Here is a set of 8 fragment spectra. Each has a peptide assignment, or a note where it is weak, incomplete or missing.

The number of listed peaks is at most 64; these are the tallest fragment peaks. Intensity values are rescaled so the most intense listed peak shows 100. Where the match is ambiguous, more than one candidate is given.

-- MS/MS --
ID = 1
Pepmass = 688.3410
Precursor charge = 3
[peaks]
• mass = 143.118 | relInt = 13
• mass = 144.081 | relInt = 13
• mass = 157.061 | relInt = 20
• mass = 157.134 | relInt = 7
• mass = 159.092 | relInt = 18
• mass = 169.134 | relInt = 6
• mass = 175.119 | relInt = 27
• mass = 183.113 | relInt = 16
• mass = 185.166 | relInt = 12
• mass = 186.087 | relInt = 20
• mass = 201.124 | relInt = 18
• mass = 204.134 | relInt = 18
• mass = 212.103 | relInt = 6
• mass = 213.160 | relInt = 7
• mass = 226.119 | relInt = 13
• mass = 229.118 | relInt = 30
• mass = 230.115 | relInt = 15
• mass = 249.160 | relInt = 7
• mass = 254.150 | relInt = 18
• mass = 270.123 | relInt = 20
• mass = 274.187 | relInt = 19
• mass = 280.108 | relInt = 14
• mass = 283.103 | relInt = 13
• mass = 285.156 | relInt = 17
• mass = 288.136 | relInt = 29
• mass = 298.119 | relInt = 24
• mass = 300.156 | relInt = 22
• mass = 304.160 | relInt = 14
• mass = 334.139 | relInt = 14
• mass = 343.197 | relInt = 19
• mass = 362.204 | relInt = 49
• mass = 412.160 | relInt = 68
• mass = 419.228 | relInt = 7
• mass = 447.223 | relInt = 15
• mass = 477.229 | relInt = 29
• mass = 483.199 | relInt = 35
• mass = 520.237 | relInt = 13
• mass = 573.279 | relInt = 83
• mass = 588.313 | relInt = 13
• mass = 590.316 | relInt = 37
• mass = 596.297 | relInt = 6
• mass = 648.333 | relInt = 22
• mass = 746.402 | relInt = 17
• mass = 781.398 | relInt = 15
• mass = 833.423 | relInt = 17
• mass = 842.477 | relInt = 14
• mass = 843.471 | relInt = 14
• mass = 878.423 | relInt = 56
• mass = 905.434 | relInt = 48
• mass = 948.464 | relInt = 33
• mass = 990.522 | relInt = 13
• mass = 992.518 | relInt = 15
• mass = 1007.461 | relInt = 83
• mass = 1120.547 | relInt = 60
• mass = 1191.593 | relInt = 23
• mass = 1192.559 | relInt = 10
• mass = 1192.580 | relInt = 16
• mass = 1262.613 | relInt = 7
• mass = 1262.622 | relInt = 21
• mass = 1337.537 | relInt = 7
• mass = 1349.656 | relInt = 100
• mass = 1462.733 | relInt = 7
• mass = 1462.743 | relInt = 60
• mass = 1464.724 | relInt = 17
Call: EWNAVLSAAIETEKSEER via the M+1 peak (prob. 99%)
Theoretical neutral mass: 2061.0015 Da; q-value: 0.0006
Fragment annotation:
m/z 159.092: immonium W
m/z 175.119: y1
m/z 183.113: internal LS-H2O
m/z 185.166: internal VL-CO
m/z 186.087: internal NA
m/z 201.124: internal LS
m/z 212.103: internal SAA-H2O
m/z 213.160: internal VL
m/z 230.115: internal SAA
m/z 285.156: internal NAV
m/z 288.136: a2
m/z 298.119: b2-H2O
m/z 304.160: y2
m/z 343.197: internal LSAA
m/z 412.160: b3-H2O
m/z 483.199: b4-H2O
m/z 520.237: y4
m/z 596.297: y10 2+
m/z 648.333: y5
m/z 878.423: y7
m/z 1007.461: y8
m/z 1120.547: y9
m/z 1191.593: y10
m/z 1262.622: y11
m/z 1349.656: y12
m/z 1462.743: y13

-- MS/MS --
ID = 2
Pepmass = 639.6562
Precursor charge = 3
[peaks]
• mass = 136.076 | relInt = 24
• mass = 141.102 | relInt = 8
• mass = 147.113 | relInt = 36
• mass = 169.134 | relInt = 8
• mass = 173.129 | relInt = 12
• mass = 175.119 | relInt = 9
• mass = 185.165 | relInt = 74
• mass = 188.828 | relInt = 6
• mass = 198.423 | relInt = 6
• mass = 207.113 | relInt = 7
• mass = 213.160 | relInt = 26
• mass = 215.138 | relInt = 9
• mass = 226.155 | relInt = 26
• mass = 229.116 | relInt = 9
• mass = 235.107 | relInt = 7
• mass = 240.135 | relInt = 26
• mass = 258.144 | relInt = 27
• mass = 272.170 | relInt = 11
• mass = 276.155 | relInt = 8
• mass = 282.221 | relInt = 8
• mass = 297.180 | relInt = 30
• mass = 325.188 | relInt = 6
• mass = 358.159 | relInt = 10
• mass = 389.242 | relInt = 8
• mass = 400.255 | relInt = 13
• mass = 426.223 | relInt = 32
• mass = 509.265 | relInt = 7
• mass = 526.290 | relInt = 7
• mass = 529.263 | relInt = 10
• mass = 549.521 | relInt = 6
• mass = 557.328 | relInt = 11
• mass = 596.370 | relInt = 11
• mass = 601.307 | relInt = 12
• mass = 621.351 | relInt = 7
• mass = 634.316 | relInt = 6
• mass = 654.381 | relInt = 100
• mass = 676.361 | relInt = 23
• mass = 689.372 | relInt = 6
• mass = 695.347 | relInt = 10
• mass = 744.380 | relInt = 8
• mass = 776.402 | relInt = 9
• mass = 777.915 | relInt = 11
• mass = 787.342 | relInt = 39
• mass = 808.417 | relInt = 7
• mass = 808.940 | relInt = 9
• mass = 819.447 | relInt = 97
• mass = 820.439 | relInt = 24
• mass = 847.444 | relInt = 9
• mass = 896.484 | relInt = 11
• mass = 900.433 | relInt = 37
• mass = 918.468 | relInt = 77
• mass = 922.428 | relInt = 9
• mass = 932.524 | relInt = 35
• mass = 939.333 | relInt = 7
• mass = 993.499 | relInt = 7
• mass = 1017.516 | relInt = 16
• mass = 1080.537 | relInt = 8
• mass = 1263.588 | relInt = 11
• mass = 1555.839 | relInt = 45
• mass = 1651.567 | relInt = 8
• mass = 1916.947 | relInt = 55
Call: not identified

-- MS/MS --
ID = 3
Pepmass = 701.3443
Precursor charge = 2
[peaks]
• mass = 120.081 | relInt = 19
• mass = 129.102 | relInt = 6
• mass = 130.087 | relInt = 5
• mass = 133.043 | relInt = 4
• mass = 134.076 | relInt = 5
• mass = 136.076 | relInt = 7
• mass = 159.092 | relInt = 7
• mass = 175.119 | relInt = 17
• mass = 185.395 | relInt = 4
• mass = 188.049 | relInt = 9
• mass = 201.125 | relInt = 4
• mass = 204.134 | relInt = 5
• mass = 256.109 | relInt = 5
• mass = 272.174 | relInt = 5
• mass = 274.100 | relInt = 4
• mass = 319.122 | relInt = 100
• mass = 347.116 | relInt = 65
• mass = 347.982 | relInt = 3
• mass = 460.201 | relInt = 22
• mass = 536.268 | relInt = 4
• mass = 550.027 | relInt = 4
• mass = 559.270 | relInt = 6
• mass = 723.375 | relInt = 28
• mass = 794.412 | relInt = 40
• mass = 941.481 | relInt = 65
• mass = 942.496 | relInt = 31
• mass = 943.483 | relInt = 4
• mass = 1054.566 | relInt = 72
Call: C(cam)WLFASTNVFR via the M+1 peak (prob. 99%)
Theoretical neutral mass: 1399.6707 Da; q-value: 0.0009
Fragment annotation:
m/z 120.081: immonium F
m/z 133.043: a1
m/z 159.092: immonium W
m/z 175.119: y1
m/z 319.122: a2
m/z 347.116: b2
m/z 460.201: b3
m/z 723.375: y6
m/z 794.412: y7
m/z 941.481: y8
m/z 1054.566: y9

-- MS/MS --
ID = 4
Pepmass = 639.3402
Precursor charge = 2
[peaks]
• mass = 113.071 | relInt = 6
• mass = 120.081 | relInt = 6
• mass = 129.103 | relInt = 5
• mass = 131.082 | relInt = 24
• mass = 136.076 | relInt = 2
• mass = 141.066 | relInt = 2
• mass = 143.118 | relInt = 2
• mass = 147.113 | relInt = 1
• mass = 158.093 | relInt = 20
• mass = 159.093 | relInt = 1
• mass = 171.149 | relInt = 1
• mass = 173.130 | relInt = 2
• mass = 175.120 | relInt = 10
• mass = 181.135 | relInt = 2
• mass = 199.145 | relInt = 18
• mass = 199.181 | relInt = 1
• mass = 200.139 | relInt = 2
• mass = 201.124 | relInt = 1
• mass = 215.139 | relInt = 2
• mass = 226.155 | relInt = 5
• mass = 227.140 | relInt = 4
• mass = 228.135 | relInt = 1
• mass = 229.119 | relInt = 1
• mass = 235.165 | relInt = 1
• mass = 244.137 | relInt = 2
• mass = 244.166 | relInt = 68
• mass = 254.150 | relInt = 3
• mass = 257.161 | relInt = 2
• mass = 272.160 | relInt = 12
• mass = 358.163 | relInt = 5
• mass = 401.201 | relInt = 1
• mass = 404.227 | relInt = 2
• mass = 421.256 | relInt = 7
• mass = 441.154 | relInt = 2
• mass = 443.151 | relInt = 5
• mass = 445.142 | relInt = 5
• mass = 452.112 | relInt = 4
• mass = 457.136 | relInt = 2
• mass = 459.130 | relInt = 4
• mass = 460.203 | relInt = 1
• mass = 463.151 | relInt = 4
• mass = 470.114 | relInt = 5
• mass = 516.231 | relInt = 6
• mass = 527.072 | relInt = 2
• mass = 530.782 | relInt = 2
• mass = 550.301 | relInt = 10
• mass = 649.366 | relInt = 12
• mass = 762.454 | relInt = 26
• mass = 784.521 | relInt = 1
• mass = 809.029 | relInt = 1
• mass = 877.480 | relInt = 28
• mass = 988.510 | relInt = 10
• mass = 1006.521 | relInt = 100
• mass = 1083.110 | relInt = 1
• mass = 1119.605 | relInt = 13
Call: (cam)-TIEDLVEFVR (prob. 85%)
Theoretical neutral mass: 1276.6663 Da; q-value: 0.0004
Fragment annotation:
m/z 120.081: immonium F
m/z 131.082: a1
m/z 158.093: y1-NH3
m/z 175.120: y1
m/z 201.124: internal DL-CO
m/z 229.119: internal DL
m/z 244.166: a2
m/z 254.150: b2-H2O
m/z 257.161: y2-NH3
m/z 272.160: b2
m/z 358.163: internal IED
m/z 401.201: b3
m/z 404.227: y3-NH3
m/z 421.256: y3
m/z 516.231: b4
m/z 550.301: y4
m/z 649.366: y5
m/z 762.454: y6
m/z 877.480: y7
m/z 988.510: y8-H2O
m/z 1006.521: y8
m/z 1119.605: y9

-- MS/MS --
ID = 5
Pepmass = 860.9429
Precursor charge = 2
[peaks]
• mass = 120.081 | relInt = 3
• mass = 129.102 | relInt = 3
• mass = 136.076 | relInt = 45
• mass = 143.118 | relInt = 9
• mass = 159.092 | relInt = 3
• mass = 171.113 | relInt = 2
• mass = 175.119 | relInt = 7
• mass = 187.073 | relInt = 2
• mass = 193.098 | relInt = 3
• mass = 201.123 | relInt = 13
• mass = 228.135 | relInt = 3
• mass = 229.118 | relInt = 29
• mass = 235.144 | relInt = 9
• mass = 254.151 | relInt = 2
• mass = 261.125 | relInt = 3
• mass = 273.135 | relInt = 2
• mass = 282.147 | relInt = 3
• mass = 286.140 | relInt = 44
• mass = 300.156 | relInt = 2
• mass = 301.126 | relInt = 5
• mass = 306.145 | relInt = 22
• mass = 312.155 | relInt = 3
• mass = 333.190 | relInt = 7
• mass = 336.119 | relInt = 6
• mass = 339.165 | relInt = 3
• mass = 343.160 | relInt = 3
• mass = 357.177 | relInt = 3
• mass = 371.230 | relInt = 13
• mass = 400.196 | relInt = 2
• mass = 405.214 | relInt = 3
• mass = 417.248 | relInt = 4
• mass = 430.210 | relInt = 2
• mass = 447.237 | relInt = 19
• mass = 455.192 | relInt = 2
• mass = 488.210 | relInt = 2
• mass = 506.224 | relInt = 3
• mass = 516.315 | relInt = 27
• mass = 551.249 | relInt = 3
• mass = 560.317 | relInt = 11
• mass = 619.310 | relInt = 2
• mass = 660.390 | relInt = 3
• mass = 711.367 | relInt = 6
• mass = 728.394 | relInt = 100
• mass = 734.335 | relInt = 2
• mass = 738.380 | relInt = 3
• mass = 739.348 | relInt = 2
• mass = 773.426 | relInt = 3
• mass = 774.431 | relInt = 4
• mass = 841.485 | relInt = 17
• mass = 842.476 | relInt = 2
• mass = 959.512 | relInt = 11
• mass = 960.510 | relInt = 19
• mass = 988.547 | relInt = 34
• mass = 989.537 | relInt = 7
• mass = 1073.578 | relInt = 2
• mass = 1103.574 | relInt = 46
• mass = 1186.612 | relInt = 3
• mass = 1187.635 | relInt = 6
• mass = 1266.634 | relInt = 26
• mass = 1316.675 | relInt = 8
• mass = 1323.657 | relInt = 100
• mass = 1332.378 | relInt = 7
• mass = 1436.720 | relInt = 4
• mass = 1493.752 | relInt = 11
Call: AAYVENIWN(deam)VINWK (prob. 45%); alternatively AAYVEN(deam)IWNVINWK (prob. 30%)
Positional isomers that this scan does not fully resolve.
Fragment annotation, assuming the first:
m/z 129.102: y1-H2O
m/z 136.076: immonium Y
m/z 159.092: immonium W
m/z 306.145: b3
m/z 333.190: y2
m/z 405.214: b4
m/z 430.210: y3-NH3
m/z 447.237: y3
m/z 560.317: y4
m/z 960.510: y7
m/z 1073.578: y8
m/z 1187.635: y9
m/z 1316.675: y10

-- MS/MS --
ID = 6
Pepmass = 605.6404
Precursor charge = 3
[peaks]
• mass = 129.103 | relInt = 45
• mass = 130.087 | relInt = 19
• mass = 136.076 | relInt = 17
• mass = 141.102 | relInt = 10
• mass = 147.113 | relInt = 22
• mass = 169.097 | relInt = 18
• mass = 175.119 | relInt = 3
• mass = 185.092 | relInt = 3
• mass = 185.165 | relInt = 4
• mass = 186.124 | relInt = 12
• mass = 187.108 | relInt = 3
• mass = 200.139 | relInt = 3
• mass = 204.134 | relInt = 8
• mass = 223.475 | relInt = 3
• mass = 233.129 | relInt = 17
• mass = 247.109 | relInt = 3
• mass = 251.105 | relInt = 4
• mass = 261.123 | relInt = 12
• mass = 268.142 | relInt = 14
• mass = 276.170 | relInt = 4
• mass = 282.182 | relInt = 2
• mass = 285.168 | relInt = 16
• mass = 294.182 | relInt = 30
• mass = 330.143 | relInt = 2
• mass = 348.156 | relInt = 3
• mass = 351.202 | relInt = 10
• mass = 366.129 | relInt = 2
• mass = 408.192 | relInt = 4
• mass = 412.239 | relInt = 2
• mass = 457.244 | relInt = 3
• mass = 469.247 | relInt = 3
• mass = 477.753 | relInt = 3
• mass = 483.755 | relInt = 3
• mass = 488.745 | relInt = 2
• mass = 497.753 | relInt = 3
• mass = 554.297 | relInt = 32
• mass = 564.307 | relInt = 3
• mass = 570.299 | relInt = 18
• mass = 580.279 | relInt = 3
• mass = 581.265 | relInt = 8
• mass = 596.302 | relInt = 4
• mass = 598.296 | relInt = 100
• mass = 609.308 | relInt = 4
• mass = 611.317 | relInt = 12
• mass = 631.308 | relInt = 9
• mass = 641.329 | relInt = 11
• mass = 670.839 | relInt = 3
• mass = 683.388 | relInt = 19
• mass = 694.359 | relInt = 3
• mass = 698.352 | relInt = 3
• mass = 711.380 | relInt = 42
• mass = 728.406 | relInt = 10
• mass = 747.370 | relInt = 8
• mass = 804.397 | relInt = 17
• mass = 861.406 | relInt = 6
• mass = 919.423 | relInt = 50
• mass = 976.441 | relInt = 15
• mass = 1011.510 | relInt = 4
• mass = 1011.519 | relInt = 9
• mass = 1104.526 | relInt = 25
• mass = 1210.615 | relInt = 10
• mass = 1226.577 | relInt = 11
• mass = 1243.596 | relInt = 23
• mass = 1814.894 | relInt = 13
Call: QRPSEIK(cam)DYSPYFK (prob. 40%); alternatively QRPSEIKD(cam)YSPYFK (prob. 35%)
Positional isomers that this scan does not fully resolve.
Fragment annotation, assuming the first:
m/z 129.103: y1-H2O
m/z 130.087: y1-NH3
m/z 136.076: immonium Y
m/z 147.113: y1
m/z 185.092: internal PS
m/z 233.129: internal PY-CO
m/z 251.105: internal YS
m/z 261.123: internal PY
m/z 268.142: b2-NH3
m/z 276.170: y2-H2O
m/z 285.168: b2
m/z 294.182: y2
m/z 330.143: internal YSP-H2O
m/z 348.156: internal YSP
m/z 366.129: internal DYS
m/z 408.192: internal PYF
m/z 457.244: y3
m/z 469.247: b4
m/z 497.753: b8-NH3 2+
m/z 554.297: y4
m/z 570.299: a5
m/z 580.279: b5-H2O
m/z 581.265: b5-NH3
m/z 598.296: b5
m/z 609.308: y9 2+
m/z 631.308: b10 2+
m/z 641.329: y5
m/z 670.839: b11-H2O 2+
m/z 683.388: a6
m/z 694.359: b6-NH3
m/z 711.380: b6
m/z 804.397: y6
m/z 919.423: y7
m/z 1011.519: b8
m/z 1104.526: y8
m/z 1243.596: b10-H2O

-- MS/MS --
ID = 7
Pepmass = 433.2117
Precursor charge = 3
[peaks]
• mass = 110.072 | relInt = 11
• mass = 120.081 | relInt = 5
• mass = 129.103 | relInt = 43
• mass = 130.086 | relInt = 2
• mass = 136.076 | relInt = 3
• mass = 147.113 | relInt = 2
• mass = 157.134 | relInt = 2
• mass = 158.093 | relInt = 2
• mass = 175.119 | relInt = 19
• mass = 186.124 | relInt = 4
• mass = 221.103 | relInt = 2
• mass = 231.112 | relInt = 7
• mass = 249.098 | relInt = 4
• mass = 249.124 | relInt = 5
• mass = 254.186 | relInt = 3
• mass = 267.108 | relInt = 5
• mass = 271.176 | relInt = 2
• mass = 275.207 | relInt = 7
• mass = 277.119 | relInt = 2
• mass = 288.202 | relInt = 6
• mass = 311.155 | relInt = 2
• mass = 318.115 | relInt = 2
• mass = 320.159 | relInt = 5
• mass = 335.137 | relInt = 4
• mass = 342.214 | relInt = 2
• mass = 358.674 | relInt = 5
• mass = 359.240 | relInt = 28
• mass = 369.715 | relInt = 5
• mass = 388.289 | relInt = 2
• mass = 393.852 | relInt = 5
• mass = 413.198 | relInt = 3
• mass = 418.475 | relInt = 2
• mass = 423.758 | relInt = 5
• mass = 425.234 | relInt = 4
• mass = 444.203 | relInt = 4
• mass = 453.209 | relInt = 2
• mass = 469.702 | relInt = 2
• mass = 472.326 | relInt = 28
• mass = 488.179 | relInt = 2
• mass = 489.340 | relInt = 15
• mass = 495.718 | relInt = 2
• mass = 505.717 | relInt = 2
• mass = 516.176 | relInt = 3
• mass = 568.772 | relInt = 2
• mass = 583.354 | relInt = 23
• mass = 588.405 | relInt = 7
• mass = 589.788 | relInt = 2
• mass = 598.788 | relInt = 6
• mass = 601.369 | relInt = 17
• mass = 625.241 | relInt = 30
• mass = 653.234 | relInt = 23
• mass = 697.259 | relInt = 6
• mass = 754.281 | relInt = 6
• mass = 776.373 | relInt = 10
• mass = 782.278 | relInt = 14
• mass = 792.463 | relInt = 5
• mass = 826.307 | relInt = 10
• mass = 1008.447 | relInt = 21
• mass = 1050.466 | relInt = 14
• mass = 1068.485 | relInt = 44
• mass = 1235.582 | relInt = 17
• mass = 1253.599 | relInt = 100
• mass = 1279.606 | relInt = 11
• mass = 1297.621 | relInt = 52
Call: TKYEHELALR plus a calcium ion in place of two protons (+37.947 Da), site not determined (prob. 90%)
Fragment annotation:
m/z 110.072: immonium H
m/z 136.076: immonium Y
m/z 158.093: y1-NH3
m/z 175.119: y1
m/z 271.176: y2-NH3
m/z 288.202: y2
m/z 342.214: y3-NH3
m/z 359.240: y3
m/z 369.715: y6 2+
m/z 444.203: y7-H2O 2+
m/z 453.209: y7 2+
m/z 472.326: y4
m/z 505.717: b8 2+
m/z 583.354: y5-H2O
m/z 589.788: y9-H2O 2+
m/z 598.788: y9 2+
m/z 601.369: y5
m/z 697.259: b5
m/z 826.307: b6
m/z 1050.466: y8-H2O
m/z 1068.485: y8
m/z 1297.621: precursor

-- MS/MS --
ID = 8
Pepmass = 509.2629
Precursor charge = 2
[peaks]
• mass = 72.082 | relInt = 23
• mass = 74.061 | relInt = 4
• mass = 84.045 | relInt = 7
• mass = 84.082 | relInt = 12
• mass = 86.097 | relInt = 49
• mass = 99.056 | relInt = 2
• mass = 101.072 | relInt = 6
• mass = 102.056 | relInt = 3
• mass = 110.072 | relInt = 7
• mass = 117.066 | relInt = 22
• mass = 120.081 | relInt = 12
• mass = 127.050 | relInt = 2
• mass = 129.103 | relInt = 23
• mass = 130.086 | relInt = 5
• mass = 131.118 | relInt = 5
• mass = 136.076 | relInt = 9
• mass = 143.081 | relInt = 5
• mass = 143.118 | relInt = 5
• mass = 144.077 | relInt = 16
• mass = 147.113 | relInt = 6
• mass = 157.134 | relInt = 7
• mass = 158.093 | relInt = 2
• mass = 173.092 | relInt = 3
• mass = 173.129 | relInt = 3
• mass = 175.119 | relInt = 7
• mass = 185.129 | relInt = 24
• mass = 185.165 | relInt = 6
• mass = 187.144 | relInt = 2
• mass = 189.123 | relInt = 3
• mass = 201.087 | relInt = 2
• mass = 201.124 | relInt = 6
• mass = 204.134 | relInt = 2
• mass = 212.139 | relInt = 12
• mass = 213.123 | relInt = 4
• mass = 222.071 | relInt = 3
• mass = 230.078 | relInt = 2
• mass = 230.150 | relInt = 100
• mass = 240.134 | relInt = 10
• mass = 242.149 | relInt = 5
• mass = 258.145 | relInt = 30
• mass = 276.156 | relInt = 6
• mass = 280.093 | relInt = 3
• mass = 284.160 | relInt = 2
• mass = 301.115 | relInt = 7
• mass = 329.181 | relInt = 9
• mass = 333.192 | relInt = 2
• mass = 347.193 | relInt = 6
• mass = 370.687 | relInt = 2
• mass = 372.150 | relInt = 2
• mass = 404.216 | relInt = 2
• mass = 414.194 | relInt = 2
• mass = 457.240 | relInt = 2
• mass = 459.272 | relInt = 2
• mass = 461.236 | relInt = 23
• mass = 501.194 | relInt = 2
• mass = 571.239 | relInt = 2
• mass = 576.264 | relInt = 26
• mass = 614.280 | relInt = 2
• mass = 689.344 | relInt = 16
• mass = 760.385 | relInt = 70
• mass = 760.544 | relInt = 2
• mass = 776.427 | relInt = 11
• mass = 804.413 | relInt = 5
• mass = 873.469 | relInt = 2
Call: (cam)-SIAIDGGAEK (prob. 85%)
Theoretical neutral mass: 1016.5138 Da; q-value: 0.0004
Fragment annotation:
m/z 84.045: immonium E-H2O
m/z 84.082: immonium K-NH3
m/z 86.097: immonium L/I
m/z 102.056: immonium E
m/z 117.066: a1
m/z 129.103: y1-H2O
m/z 130.086: y1-NH3
m/z 147.113: y1
m/z 157.134: internal IA-CO
m/z 173.092: internal AE-CO
m/z 185.129: internal IA
m/z 201.087: internal AE
m/z 230.078: internal DGG
m/z 230.150: a2
m/z 240.134: b2-H2O
m/z 258.145: b2
m/z 276.156: y2
m/z 301.115: internal DGGA
m/z 329.181: b3
m/z 347.193: y3
m/z 404.216: y4
m/z 461.236: y5
m/z 576.264: y6
m/z 689.344: y7
m/z 760.385: y8
m/z 873.469: y9

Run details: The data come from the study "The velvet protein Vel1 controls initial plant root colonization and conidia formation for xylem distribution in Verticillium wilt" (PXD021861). The origin of the sample is Verticillium dahliae JR2. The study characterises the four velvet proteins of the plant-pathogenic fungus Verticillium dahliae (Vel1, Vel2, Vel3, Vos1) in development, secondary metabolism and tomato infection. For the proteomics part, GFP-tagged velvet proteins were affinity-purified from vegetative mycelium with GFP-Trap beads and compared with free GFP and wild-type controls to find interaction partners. Mycelium grown 72 h in potato dextrose medium; lysate GFP-Trap pull-down, glycine elution, chloroform-methanol precipitation, RapiGest, trypsin digestion, StageTip cleanup; nanoLC on PepMap C18 50 cm column, Q Exactive HF, HCD, label-free quantification. Digestion of the proteins employed trypsin. The mass spectrometer used for acquisition was Q Exactive HF. Note that fragments of known charge are reported as if singly charged.